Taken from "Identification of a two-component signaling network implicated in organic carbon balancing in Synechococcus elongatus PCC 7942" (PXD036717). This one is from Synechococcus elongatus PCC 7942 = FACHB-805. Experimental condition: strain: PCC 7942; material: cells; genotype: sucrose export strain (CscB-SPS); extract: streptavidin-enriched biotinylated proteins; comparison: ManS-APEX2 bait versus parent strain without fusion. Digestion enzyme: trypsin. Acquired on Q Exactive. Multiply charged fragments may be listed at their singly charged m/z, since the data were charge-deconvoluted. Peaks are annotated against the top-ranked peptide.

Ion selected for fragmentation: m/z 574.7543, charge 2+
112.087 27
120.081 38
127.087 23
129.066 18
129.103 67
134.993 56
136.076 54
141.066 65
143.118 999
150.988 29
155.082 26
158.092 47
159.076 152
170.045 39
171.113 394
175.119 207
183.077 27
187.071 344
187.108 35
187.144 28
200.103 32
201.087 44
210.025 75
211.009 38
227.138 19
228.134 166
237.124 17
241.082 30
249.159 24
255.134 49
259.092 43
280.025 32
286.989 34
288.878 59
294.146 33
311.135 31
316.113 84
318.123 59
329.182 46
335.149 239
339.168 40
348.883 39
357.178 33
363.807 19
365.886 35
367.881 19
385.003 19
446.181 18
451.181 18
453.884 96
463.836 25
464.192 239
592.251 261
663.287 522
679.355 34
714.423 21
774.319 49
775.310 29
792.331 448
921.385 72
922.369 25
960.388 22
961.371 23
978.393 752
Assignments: 112.087: imm R-NH3, 143.118: a2+, 158.092: y1-NH3+, 159.076: GQ(deam)-CO internal, 171.113: b2+, 175.119: y1+, 183.077: EA-H2O internal, 187.071: GQ(deam) internal, 200.103: AQ internal, 201.087: EA internal, 228.134: b3+, 241.082: Q(deam)E-H2O internal, 259.092: Q(deam)E internal, 316.113: GQ(deam)E internal, 318.123: y2-NH3+, 329.182: a4+, 335.149: y2+, 339.168: b4-H2O+, 357.178: b4+, 446.181: y3-H2O+, 464.192: y3+, 592.251: y4+, 663.287: y5+, 774.319: y6-H2O+, 775.310: y6-NH3+, 792.331: y6+, 960.388: y8-H2O+, 961.371: y8-NH3+, 978.393: y8+
First choice: GLGQ(deam)EAQEC(cam)R
How sure: almost certain, 99%
Modified residues: deamidation on Q4 and carbamidomethylation on C9
Theoretical neutral mass: 1147.4928 Da
Intensity explained: 80%
Protein's organism: Synechococcus sp.